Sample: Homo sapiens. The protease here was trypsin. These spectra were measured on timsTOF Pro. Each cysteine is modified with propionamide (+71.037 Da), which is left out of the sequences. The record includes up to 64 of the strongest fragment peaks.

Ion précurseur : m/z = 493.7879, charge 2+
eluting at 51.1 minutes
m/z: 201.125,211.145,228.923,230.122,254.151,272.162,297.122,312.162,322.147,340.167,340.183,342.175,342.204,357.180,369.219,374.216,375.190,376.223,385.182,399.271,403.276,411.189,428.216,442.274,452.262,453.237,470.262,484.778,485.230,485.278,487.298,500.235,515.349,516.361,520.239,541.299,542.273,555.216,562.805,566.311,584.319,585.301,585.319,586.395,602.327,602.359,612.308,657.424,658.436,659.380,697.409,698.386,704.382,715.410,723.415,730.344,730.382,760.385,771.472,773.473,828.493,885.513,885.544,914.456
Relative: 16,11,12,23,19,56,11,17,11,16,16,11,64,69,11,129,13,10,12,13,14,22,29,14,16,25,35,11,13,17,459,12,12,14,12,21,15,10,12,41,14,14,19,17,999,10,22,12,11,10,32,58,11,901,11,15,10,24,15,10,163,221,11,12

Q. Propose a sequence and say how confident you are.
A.
#1 TGLLDLQAR: 0.99

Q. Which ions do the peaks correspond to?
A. 374.22 (y3+) | 487.30 (y4+) | 602.33 (y5+) | 715.41 (y6+) | 828.49 (y7+) | 885.51 (y8+) | 272.16 (b3+) | 584.32 (y5-H2O+) | 585.30 (y5-NH3+) | 698.39 (y6-NH3+) | 254.15 (b3-H2O+) | 484.78 (precursor-H2O++) | 485.28 (precursor-NH3++) | 342.20 (internal LLD) | 357.18 (internal DLQ) | 428.22 (internal DLQA) | 470.26 (internal LDLQ)

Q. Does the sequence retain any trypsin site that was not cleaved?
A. No.